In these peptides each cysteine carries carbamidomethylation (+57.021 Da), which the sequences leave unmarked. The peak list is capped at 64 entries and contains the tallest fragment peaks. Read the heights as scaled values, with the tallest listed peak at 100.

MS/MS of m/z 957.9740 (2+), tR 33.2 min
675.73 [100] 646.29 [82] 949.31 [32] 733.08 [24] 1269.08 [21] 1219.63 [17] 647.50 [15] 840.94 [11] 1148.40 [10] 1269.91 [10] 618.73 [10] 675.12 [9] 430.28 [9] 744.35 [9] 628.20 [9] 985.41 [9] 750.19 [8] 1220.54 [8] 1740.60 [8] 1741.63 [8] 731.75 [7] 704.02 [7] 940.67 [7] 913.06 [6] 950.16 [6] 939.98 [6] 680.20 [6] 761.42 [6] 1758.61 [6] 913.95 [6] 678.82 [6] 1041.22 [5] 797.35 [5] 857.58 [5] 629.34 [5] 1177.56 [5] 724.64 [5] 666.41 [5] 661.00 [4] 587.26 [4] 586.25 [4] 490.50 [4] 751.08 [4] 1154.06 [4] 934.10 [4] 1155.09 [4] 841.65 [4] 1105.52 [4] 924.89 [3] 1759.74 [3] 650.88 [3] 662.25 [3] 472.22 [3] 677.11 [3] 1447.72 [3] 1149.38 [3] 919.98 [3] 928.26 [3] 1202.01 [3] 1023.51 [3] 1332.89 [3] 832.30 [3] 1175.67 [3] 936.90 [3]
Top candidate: AYSEDIAYQIDSEVRR
Certainty: very high, 99%
PTMs: none
Cleavages seen: 11 of 15
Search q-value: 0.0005
Source protein: ATP-dependent zinc metalloprotease FtsH (ftsH, A0A2T5IPB1)
Location: 572-587
Neutral mass: 1913.933 Da
Matched peaks: 430.28 [y3] | 646.29 [y5] | 761.42 [y6] | 618.73 [y10^2+] | 675.73 [y11^2+] | 733.08 [y12^2+] | 797.35 [y13^2+] | 840.94 [y14^2+] | 750.19 [b7] | 1041.22 [b9] | 1740.60 [b15] | 628.20 [y5-18] | 744.35 [y6-17] | 985.41 [y8-17] | 1148.40 [y9-17] | 1219.63 [y10-17] | 1447.72 [y12-17] | 1023.51 [b9-18] | 949.31 [precursor-18^2+] | 751.08 [b7 iso1] | 1149.38 [y9-17 iso1] | 1220.54 [y10-17 iso1] | 1741.63 [b15 iso1]

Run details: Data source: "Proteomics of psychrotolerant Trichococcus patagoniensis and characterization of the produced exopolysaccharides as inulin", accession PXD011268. Organism(s): Trichococcus patagoniensis. Sample conditions: strain: DSM 18806T; material: cells; treatment: growth at 30 °C; extract: French press lysate, in-gel tryptic digest; fraction: gel slice a. The digesting enzyme was trypsin. The peptide ions were fragmented by CID; the mass spectrometer was LTQ Orbitrap. Fragment tolerance: 0.5 m/z.